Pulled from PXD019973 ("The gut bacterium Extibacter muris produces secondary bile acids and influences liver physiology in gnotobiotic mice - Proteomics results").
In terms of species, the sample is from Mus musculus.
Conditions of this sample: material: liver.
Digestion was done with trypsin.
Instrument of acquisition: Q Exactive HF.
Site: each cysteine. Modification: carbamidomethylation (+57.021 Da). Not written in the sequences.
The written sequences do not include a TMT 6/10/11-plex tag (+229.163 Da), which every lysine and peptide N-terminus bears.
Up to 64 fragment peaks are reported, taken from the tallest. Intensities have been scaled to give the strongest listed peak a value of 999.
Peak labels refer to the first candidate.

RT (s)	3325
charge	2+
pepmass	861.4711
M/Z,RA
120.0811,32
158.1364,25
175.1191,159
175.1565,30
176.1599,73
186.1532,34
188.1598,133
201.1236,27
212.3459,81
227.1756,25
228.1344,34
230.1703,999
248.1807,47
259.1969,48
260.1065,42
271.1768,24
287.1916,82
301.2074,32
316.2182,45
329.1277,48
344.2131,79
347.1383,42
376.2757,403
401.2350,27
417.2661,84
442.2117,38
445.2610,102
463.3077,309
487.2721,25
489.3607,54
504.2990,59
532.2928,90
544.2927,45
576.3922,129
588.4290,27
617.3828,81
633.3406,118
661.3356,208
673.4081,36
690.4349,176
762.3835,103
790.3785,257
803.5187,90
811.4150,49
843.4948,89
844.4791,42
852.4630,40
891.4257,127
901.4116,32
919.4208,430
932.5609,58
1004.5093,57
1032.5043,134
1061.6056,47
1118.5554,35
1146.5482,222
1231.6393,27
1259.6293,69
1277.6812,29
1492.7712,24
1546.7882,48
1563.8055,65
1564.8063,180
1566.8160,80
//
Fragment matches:
376.2757,y1 +K
463.3077,y2 +S
576.3922,y3 +L
690.4349,y4 +N
803.5187,y5 +I
932.5609,y6 +E
1061.6056,y7 +E
1277.6812,y9 +SE
287.1916,b1 +G
344.2131,b2 +G
445.2610,b3 +T
532.2928,b4 +S
661.3356,b5 +E
790.3785,b6 +E
919.4208,b7 +E
1032.5043,b8 +I
1146.5482,b9 +N
1259.6293,b10 +L
673.4081,y4-NH3
901.4116,b7-H2O
259.1969,a1
316.2182,a2
417.2661,a3
504.2990,a4
633.3406,a5
762.3835,a6
891.4257,a7
1004.5093,a8
1118.5554,a9
1231.6393,a10
852.4630,precursor-H2O++
201.1236,LS internal
228.1344,IN internal
230.1703,tag ion
First choice: GGTSEEEINLSK (almost certain, 99%)
Molecular formula: C67[13C]8H126N16[15N]2O27 | Explained intensity: 74% | Bond coverage: 11 of 11 | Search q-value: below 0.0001 | From protein: Carboxylesterase 1E (Ces1e, Q64176) | Protein positions: 482-493 | Observed mass: 1720.928 Da